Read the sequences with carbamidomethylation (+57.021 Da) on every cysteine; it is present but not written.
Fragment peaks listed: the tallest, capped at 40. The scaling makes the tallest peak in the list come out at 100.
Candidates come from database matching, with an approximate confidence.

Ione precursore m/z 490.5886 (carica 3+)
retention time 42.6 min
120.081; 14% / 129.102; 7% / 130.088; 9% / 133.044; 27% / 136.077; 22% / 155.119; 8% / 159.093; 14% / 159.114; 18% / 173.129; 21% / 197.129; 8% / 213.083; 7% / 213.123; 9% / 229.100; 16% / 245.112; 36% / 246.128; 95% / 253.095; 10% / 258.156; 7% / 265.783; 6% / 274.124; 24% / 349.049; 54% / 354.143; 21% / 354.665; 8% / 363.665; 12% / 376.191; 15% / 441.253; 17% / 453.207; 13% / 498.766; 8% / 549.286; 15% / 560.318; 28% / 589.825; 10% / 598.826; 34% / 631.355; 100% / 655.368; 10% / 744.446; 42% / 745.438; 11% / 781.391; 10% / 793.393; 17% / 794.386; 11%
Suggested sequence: CLVTDHIAAINSR
Confidence: confident
Runners-up: none found
Mods: only the fixed ones | Calculated mass: 1468.7456 Da | Error: -1.1 ppm | Explained intensity: 60% | Neutral mass: 1468.744 Da
Peak annotations: a1 133.044, a2 246.128, internal-DH 253.095, b2 274.124, internal-TDH 354.143, b6-H2O²⁺ 354.665, b6²⁺ 363.665, y3 376.191, y8²⁺ 441.253, y9²⁺ 498.766, y10²⁺ 549.286, y5 560.318, y11-H2O²⁺ 589.825, y11²⁺ 598.826, y6 631.355, y12²⁺ 655.368, y7 744.446

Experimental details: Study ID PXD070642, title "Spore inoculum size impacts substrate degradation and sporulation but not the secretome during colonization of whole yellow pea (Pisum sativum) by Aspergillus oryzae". The study's record names Lathyrus oleraceus and Aspergillus oryzae RIB40. Conditions of this sample: material: aqueous extract of colonized pea; time: 7 days; medium: whole yellow pea (solid-state fermentation). Peptides were generated by digestion with trypsin. Tandem mass spectra were obtained on Orbitrap Exploris 480.